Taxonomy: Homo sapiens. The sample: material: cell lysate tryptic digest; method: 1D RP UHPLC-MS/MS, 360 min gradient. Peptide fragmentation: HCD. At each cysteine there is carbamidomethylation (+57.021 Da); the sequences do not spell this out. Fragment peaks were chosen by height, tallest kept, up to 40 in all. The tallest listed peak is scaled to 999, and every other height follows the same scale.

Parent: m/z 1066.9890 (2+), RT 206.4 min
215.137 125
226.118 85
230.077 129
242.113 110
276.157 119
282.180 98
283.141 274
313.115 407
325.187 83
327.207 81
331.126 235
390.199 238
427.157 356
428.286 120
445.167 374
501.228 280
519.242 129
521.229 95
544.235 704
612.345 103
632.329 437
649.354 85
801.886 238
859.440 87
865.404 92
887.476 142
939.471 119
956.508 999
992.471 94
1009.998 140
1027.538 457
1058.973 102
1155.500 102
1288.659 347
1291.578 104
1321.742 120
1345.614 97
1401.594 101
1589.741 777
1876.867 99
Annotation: 230.077 (b2) | 276.157 (y2) | 283.141 (int APN) | 313.115 (b3-H2O) | 325.187 (int PNI) | 331.126 (b3) | 390.199 (y3) | 427.157 (b4-H2O) | 445.167 (b4) | 501.228 (y4-H2O) | 519.242 (y4) | 544.235 (b5) | 632.329 (y5) | 859.440 (y7) | 939.471 (y8-NH3) | 956.508 (y8) | 1027.538 (y9) | 1288.659 (y12) | 1589.741 (y15)
Peptide call: (carb)-DATNVGDEGGFAPNILENKE, confident, 99%
Modified residues: carbamylation on the N-terminus
Share of listed intensity explained: 74%
Bond coverage: 12 of 19
Organism: Homo sapiens
Residues whose order the peaks leave open: D1-A2, G6-E8, G9-F11, N14-I15, K19-E20